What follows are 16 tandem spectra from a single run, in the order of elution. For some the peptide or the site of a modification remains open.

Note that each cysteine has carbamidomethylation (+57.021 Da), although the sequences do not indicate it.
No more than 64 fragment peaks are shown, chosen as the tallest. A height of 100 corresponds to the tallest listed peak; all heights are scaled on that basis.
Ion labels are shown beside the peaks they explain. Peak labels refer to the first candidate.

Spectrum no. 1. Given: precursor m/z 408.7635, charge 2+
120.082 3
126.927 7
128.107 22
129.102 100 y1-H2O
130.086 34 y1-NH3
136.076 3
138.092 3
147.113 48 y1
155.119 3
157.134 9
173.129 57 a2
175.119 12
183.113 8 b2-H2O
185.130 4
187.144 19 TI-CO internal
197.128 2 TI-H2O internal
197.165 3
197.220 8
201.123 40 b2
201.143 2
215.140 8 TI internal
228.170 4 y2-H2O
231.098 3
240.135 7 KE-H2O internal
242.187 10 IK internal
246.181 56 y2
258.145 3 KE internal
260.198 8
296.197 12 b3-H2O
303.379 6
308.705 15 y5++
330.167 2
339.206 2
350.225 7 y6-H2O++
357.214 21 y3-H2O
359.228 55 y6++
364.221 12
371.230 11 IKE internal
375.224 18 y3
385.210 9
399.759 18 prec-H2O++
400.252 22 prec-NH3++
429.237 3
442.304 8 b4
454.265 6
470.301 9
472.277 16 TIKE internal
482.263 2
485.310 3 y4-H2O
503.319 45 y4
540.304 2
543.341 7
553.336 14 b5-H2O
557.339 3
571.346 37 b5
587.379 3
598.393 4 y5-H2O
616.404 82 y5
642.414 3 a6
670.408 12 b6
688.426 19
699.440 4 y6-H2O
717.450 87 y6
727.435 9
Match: VTIKEVK [0.90]

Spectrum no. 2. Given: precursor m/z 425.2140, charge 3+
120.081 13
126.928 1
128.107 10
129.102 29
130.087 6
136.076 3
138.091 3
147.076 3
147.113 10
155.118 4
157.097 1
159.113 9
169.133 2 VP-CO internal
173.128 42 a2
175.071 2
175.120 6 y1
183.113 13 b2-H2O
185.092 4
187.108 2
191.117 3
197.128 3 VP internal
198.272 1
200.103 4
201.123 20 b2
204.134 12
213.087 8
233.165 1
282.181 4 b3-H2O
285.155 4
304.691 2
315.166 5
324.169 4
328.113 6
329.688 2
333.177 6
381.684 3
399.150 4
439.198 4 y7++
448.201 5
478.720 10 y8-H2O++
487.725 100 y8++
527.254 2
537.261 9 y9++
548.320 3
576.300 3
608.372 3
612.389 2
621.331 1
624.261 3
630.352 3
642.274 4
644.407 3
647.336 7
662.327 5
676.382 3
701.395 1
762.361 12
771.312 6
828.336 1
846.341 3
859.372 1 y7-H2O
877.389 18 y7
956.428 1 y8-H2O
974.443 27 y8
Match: SLVPLESEDER [0.45]; alternatively none of these [0.55]

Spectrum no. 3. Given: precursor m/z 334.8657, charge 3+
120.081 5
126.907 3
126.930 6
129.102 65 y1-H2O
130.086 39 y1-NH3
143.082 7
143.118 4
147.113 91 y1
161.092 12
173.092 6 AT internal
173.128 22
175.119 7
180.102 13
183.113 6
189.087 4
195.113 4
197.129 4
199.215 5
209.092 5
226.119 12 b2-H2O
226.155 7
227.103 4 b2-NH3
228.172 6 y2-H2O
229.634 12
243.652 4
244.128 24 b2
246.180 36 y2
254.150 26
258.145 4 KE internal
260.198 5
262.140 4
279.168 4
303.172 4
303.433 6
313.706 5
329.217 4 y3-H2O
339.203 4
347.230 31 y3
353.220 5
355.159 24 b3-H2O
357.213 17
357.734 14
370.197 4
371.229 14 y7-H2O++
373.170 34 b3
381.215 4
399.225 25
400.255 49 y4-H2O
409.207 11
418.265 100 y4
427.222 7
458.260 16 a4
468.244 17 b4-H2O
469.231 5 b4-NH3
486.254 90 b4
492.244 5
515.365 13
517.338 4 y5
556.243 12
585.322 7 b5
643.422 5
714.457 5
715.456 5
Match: DKELVATVK [0.98]

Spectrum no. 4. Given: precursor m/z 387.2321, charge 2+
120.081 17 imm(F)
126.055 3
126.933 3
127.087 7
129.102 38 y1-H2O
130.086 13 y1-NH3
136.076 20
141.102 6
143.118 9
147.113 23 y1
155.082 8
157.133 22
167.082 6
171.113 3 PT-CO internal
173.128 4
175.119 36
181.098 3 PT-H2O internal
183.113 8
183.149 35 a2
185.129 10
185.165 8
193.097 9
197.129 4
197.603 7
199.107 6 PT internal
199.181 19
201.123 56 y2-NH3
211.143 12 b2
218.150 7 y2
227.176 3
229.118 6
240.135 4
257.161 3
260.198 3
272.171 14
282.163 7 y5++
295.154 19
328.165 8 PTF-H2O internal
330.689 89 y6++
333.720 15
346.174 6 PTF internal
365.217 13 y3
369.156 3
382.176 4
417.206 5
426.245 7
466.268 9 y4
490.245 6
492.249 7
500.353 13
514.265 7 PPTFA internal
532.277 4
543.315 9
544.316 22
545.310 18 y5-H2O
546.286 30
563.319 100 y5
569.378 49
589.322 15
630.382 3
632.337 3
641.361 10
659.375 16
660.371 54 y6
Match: LPPTFAK [0.95]

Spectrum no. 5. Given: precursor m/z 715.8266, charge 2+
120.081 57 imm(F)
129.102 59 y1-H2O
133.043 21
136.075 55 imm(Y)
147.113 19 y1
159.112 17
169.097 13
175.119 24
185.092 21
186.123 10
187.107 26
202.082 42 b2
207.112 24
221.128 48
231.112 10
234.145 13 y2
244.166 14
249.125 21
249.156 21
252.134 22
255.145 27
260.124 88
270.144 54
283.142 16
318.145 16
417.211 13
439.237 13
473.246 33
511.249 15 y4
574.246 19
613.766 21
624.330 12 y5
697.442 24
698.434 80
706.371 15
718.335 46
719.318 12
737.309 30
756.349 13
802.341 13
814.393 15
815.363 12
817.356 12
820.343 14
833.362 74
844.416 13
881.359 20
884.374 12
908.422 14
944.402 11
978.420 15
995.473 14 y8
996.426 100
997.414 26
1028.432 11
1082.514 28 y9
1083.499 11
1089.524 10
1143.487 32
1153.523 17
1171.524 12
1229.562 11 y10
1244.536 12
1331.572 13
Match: SNFSDQQLNYSK [0.85]; alternatively none of these [0.15]

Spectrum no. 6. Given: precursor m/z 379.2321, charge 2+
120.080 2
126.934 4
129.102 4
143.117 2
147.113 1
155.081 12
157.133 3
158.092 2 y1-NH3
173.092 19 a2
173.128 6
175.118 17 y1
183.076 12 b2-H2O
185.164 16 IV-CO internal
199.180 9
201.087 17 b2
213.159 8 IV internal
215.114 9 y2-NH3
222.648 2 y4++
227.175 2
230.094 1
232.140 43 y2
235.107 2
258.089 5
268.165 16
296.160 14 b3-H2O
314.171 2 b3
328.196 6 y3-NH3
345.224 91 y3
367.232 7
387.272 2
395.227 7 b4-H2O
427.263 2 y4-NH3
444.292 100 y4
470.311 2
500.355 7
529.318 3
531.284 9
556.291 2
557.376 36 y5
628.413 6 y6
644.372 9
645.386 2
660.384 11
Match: EAIVLGR [0.95]

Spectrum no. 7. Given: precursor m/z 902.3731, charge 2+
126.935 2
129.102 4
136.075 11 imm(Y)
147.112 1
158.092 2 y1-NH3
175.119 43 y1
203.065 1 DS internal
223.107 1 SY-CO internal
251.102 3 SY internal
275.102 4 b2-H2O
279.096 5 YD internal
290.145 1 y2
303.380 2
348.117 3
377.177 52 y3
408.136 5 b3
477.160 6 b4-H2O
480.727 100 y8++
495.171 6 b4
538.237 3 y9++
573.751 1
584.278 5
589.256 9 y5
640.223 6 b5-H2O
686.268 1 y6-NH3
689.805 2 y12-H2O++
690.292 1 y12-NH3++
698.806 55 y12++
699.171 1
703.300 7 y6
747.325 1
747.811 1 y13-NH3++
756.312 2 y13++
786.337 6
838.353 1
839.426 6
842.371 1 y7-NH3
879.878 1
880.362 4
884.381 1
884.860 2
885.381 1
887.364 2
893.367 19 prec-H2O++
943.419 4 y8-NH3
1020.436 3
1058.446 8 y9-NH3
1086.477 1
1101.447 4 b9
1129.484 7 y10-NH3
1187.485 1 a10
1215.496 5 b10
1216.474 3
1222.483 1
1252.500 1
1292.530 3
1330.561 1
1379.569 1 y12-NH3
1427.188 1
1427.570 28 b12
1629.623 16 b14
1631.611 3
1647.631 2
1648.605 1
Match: [Acetyl]-SYDSYADTRNPDSDR [0.99]

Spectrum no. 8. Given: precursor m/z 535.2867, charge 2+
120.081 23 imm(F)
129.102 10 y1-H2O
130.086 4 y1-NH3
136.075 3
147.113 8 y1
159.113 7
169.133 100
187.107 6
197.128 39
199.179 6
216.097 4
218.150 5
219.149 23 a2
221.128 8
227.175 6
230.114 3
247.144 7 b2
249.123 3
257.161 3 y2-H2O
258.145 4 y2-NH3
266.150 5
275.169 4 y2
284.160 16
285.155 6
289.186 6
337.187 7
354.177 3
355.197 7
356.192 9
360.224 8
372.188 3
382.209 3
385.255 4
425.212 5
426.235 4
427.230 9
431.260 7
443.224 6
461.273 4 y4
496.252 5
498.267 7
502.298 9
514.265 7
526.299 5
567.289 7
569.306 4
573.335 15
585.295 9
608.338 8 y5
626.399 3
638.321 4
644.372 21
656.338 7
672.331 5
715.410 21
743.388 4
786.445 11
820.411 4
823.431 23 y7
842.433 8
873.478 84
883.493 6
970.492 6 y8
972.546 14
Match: VFSQFSVQK [0.90]

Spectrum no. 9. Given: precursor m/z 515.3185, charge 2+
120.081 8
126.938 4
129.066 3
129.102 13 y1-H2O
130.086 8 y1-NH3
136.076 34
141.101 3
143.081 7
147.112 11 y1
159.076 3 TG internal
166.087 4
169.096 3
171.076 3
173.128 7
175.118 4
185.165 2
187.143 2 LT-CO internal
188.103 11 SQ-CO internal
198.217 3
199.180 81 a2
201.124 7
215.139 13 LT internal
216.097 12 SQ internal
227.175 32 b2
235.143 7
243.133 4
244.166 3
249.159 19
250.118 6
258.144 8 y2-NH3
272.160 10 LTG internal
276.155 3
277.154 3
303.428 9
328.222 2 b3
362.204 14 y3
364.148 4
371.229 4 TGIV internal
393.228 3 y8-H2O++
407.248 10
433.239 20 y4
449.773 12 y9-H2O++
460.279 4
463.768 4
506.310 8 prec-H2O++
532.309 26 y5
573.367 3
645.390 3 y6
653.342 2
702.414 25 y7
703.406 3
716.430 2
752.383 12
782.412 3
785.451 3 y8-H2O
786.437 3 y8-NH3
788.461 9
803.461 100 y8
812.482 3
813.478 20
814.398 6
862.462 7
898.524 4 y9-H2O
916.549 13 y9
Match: ILTGIVASQK [0.99]

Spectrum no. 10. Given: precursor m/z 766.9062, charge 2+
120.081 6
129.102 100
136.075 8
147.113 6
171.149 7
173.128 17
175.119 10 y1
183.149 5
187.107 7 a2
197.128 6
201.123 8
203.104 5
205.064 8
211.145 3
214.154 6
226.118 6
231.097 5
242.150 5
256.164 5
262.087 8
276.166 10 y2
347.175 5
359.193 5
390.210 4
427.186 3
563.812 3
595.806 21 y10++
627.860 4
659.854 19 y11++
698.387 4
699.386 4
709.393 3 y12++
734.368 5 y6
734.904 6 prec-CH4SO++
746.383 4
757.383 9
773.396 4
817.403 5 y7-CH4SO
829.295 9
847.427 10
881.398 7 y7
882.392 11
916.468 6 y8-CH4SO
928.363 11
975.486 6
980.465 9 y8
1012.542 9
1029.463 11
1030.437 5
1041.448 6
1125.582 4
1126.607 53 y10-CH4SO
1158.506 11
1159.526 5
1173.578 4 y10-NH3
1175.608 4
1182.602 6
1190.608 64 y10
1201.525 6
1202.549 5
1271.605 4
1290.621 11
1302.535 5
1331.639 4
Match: DVKPIVM[Oxidation]EVTETR [0.90]

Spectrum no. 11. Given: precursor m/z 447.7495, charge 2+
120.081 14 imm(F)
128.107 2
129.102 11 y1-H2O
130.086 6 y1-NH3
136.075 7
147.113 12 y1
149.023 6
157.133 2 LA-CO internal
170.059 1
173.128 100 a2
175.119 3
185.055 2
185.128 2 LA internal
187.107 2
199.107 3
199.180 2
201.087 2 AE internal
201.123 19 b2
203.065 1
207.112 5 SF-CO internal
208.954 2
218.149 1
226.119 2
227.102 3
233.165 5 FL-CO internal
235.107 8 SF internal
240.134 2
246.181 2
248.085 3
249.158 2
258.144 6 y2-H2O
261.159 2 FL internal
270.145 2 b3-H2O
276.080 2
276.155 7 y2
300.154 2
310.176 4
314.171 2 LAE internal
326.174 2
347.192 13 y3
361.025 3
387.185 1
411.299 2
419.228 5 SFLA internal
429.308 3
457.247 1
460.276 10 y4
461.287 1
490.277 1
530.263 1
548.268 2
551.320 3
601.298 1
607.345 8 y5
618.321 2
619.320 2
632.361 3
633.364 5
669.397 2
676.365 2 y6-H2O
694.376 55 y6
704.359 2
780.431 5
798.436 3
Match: SLSFLAEK [0.98]

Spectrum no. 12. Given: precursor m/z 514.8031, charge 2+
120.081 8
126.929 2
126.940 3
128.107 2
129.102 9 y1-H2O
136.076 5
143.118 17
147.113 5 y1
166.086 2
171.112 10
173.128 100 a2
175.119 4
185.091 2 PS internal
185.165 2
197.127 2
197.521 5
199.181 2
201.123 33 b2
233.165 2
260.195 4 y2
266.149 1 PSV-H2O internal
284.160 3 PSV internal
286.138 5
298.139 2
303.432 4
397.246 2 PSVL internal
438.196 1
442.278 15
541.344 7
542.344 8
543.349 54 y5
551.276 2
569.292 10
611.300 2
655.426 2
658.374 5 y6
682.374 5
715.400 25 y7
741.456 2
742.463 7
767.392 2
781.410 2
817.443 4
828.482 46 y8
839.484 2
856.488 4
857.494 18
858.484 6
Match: SILGDPSVLK [0.90]
Likely also present: AVDSLVPIGR, 2+, precursor 513.80. Ions: b2 171.112, y1 175.119, b3 286.138, y4 442.278, y5 541.344, b7 682.374, y7 741.456, y8 856.488

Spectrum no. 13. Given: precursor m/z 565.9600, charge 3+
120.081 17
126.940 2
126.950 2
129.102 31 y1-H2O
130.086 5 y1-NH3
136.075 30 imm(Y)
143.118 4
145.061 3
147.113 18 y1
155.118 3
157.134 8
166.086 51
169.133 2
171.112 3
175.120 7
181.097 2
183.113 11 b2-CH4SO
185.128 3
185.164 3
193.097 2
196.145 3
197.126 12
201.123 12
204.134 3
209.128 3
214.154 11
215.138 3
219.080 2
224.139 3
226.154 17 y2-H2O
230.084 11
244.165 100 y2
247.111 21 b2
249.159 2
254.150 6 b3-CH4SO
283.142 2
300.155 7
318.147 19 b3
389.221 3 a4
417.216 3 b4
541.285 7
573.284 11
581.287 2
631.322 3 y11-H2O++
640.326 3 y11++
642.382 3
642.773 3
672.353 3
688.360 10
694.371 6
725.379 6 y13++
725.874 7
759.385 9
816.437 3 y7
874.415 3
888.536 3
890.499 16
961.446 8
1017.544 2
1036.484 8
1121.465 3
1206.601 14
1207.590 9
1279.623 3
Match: VM[Oxidation]AVYNSVKDITDPK [0.95]

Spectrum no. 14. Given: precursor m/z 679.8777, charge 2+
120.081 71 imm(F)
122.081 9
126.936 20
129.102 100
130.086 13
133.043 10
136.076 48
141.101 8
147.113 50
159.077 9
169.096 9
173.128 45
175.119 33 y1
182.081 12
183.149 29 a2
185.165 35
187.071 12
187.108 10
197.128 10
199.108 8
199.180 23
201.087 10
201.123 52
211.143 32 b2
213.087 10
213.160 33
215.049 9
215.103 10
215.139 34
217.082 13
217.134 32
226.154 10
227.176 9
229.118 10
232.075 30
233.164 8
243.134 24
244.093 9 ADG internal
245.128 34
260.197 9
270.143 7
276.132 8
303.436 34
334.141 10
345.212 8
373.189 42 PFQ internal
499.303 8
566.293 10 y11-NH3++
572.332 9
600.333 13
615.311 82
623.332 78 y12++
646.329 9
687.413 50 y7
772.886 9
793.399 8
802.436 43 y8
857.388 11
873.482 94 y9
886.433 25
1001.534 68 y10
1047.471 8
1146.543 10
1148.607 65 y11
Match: IPFQADGTVALAR [0.95]

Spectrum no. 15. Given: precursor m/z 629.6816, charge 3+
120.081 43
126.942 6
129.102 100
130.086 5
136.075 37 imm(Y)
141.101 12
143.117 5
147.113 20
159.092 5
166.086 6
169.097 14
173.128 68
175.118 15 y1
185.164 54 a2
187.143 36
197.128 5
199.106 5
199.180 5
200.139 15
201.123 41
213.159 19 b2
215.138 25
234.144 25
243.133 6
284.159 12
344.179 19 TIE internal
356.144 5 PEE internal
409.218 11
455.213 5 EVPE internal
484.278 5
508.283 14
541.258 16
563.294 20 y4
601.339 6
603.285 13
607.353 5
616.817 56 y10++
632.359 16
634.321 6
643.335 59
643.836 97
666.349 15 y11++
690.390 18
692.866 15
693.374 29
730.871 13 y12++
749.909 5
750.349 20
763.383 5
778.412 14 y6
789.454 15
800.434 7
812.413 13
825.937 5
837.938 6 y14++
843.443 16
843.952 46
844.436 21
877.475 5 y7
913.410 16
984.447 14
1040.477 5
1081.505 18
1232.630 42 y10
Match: LVTIEVPEEVSKPYQR [0.95]

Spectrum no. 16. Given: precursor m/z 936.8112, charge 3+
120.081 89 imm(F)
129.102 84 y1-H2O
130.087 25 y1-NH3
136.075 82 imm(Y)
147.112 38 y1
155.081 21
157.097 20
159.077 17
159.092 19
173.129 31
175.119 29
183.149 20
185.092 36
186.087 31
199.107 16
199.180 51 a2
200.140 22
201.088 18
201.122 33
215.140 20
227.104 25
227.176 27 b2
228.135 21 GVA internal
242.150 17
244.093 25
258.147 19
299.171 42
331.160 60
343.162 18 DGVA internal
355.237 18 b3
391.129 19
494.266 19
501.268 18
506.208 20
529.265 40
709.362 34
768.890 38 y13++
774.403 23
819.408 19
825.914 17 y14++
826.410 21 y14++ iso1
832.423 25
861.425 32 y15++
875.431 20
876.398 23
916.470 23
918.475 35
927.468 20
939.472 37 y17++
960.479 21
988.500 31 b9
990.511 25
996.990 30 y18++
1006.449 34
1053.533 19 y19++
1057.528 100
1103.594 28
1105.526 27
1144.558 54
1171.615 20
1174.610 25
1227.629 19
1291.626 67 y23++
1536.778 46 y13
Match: IIQNSFIDGVANPCDAESIKNYIVK [0.90]

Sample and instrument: The protease here was trypsin. Fragmented using HCD.